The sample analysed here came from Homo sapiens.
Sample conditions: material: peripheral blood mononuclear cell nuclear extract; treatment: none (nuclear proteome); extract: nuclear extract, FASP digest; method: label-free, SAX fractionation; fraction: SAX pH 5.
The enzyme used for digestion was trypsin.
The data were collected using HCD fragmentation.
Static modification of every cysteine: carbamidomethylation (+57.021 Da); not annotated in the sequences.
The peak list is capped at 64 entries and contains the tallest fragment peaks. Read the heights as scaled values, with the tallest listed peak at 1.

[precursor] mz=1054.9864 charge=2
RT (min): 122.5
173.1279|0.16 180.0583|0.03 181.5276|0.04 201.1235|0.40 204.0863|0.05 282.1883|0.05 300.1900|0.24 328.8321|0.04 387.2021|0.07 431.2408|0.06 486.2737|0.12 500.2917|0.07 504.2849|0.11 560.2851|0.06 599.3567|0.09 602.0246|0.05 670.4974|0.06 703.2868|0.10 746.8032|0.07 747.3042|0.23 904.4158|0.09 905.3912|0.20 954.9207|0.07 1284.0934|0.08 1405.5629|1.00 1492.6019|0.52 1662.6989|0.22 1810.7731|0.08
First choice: TVVFGLSPECDQSEEFHK
Certainty: near certain, 99%
Molecular formula: C92H137N23O32S; Precursor mass error: +2.9 ppm; Matched intensity: 80%; Bonds covered: 9 of 17; From protein: Protein SLFN14 (SLFN14, P0C7P3); Observed mass: 2107.958 Da
Assigned peaks: 431.2408 (y(3)), 560.2851 (y(4)), 904.4158 (y(7)), 1405.5629 (y(11)), 703.2868 (y(11)^2+), 1492.6019 (y(12)), 746.8032 (y(12)^2+), 1662.6989 (y(14)), 905.3912 (y(15)^2+), 954.9207 (y(16)^2+), 201.1235 (b(2)), 300.1900 (b(3)), 504.2849 (b(5)), 486.2737 (b(5)-18), 599.3567 (b(6)-18), 173.1279 (a(2))